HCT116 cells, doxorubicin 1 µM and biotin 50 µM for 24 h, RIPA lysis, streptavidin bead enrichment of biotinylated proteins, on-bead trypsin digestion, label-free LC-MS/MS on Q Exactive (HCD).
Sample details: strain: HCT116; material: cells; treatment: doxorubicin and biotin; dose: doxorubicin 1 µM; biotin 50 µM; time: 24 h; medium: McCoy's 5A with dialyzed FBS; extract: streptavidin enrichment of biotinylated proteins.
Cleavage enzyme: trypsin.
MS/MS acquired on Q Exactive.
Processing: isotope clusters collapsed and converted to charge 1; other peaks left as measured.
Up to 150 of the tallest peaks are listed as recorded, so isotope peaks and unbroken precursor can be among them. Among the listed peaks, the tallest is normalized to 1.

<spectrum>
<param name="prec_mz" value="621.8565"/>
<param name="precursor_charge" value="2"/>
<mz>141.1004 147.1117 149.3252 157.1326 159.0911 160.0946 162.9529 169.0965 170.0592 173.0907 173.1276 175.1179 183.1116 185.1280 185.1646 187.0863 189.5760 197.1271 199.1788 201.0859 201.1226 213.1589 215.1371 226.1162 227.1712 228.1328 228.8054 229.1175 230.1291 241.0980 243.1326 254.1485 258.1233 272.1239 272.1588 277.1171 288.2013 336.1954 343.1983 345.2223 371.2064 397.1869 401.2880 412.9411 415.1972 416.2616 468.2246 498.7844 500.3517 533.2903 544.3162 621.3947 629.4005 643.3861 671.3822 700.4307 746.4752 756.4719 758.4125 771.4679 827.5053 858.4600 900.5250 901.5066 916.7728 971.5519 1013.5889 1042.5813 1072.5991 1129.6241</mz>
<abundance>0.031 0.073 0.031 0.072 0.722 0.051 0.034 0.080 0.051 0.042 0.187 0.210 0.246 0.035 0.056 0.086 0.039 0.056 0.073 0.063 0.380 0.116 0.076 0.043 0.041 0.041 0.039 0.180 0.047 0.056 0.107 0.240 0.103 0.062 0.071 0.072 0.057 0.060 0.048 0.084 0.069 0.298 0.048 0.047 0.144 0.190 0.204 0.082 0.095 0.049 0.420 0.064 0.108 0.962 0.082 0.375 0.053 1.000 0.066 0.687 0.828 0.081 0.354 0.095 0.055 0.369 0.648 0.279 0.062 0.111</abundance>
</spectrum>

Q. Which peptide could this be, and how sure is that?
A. LSAAEAAEVILR
Match confidence: 99%
Competing matches: none in contention

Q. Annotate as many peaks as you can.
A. 173.1276: a2, 175.1179: y1, 183.1116: b2-H2O, 201.1226: b2, 254.1485: b3-H2O, 272.1239: internal AAE, 272.1588: b3, 288.2013: y2, 343.1983: b4, 401.2880: y3, 500.3517: y4, 629.4005: y5, 700.4307: y6, 771.4679: y7, 900.5250: y8, 971.5519: y9, 1042.5813: y10, 1129.6241: y11

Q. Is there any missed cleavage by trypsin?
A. Missed cleavages: none.

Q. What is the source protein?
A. T-complex protein 1 subunit beta (CCT2, P78371), residues 505 to 516.

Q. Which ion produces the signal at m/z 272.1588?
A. That peak, m/z 272.1588, is b3: the first 3 residues (LSA), charge 1+.